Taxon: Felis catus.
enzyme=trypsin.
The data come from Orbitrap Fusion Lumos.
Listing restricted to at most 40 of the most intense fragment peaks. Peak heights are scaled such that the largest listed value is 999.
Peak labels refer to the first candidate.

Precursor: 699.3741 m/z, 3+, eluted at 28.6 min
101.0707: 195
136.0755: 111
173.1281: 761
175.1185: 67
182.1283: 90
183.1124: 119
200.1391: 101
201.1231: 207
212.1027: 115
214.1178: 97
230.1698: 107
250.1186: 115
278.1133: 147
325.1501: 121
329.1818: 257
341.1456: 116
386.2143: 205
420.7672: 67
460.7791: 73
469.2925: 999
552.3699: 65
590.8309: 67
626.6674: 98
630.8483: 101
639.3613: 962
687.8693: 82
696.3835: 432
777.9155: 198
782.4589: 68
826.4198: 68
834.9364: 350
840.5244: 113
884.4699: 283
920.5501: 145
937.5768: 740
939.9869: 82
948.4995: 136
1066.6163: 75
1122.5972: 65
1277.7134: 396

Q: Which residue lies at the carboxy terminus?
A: Residue: arginine (R).

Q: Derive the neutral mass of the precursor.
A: 2095.100 Da; that is (m/z − 1.00728) times 3.

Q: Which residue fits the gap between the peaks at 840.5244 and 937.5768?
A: The interval measures 97.0524 and matches proline (P), residue mass 97.0528.

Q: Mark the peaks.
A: 175.12 y1 +R; 386.21 y3 +PN; 840.52 y5 +PK[TMT6plex]; 420.77 y5++; 937.58 y6 +P; 469.29 y6++; 1066.62 y7 +E; 590.83 y8++ +N; 1277.71 y9 +P; 639.36 y9++; 696.38 y10++ +N; 777.92 y11++ +Y; 834.94 y12++ +N; 884.47 y13++ +V; 948.50 y14++ +Q; 201.12 b2 +SI; 329.18 b3 +Q; 920.55 y6-NH3; 460.78 y6-NH3++; 630.85 y9-NH3++; 687.87 y10-NH3++; 826.42 y12-NH3++; 939.99 y14-NH3++; 183.11 b2-H2O; 173.13 a2; 212.10 int(NP); 214.12 int(VN); 250.12 int(NY-CO); 278.11 int(NY); 341.15 int(PNE); 552.37 int(PPK[TMT6plex]); 101.07 immonium Q; 136.08 immonium Y; 230.17 whole tag

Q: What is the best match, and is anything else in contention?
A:
  SIQVNYNPNEPPK[TMT6plex]PNR, 99%

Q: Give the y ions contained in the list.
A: y1, y3, y5, y6, y7, y8, y9, y10, y11, y12, y13 and y14.